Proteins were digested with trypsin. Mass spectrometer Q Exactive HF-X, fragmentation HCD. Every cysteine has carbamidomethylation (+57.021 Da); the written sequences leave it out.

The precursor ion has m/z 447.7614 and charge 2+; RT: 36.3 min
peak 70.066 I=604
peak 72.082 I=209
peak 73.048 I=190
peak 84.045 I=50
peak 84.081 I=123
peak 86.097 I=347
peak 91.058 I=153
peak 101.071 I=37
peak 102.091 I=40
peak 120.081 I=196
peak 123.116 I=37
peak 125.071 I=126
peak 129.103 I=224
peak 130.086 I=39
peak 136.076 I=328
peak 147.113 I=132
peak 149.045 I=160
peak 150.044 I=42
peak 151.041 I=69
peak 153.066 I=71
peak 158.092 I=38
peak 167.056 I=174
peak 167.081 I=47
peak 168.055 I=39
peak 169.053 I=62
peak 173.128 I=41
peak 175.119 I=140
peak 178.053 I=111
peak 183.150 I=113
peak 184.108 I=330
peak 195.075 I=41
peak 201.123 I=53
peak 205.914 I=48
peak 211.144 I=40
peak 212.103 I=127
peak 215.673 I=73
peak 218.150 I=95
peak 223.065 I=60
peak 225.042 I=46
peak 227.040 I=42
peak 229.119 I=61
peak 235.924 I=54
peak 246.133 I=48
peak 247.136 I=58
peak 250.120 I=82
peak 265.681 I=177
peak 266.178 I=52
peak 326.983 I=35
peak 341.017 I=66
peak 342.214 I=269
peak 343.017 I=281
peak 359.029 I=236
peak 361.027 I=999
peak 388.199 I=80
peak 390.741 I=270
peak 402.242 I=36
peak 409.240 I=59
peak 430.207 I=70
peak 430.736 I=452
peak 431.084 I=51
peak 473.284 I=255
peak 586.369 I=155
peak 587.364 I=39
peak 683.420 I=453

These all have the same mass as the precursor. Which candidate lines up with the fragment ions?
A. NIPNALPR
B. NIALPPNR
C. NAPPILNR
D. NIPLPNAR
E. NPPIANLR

NPPIANLR, candidate E. Matches among the b and y ions: 2 for A, 2 for B, 3 for C, 2 for D and 8 for E.

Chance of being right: 99%
Peak labels: immonium P at 70.066 | immonium L/I at 86.097 | y1-NH3 at 158.092 | y1 at 175.119 | a2 at 184.108 | b2-NH3 at 195.075 | b2 at 212.103 | y6^2 at 342.214 | y7^2 at 390.741 | y3 at 402.242 | y4 at 473.284 | y5 at 586.369 | y6 at 683.420